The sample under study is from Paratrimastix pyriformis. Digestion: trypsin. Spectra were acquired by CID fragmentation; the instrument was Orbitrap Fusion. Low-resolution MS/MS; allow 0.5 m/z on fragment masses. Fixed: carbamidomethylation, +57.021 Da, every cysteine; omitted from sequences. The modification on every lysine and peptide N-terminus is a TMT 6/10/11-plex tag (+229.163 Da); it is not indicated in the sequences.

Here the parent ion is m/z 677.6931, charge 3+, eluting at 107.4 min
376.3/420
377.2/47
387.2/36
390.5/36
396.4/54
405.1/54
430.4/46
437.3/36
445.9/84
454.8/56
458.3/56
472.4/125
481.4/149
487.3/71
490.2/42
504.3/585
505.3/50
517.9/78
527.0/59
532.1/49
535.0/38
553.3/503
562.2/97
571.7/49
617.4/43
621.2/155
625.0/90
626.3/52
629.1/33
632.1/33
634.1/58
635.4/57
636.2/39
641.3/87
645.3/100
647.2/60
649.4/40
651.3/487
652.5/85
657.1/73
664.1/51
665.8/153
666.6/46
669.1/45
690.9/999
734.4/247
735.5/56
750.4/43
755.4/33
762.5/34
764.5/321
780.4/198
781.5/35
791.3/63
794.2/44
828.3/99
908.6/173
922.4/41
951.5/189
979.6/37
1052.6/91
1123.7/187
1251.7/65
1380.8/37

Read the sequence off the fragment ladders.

Converting the precursor at m/z 677.6931 (3+) to neutral mass gives 2030.057 Da.

We read the y series from the C-terminus, starting from water plus a proton (19.018):
y1 376.3: +357.3 = K(+229.16)
y2 504.3: +128.0 = Q
y3 651.3: +147.0 = F
y4 780.4: +129.1 = E
y5 908.6: +128.2 = Q
y6 979.6: +71.0 = A
Between the last y ion and the whole peptide (MH+): 1051.5 = unidentified residues

Stepping through the b ions from the N-terminus, beginning from a proton (1.007):
b2 458.3: +457.3 = possibly D + L/I, or E + V, or M + P, or N + N, after taking off the terminal +229.16
b4 734.4: +276.1 = possibly E + F, or E + M(+15.99), or L/I + Y
b5 791.3: +56.9 = G
b6 951.5: +160.2 = C(+57.02)
b7 1052.6: +101.1 = T
b8 1123.7: +71.1 = A
b9 1251.7: +128.0 = Q
b10 1380.8: +129.1 = E
Subtracting water and the last b ion from MH+: 632.3 = unidentified residues

Sequence with mass gaps: <457.3><276.1>GCTAQEFQK.

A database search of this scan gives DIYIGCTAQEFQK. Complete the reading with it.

(tmt)-DI weighs 457.274, for the gap of 457.3.
YI weighs 276.147, for the gap of 276.1.
Whole peptide: calculated 2030.055 Da, measured 2030.057.

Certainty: firm
Labelled peaks: 376.3 = y1 | 504.3 = y2 | 651.3 = y3 | 780.4 = y4 | 908.6 = y5 | 454.8 = y5 2+ | 979.6 = y6 | 490.2 = y6 2+ | 649.4 = y9 2+ | 458.3 = b2 | 734.4 = b4 | 791.3 = b5 | 951.5 = b6 | 1052.6 = b7 | 527.0 = b7 2+ | 1123.7 = b8 | 562.2 = b8 2+ | 1251.7 = b9 | 626.3 = b9 2+ | 1380.8 = b10 | 690.9 = b10 2+ | 764.5 = b11 2+ | 828.3 = b12 2+ | 487.3 = y2-NH3 | 762.5 = y4-H2O | 481.4 = y6-H2O 2+ | 553.3 = b8-H2O 2+ | 430.4 = a2 | 621.2 = y8 2+ or b3 | 377.2 = y1 M+1 | 505.3 = y2 M+1 | 652.5 = y3 M+1 | 735.5 = b4 M+1 | 781.5 = y4 M+1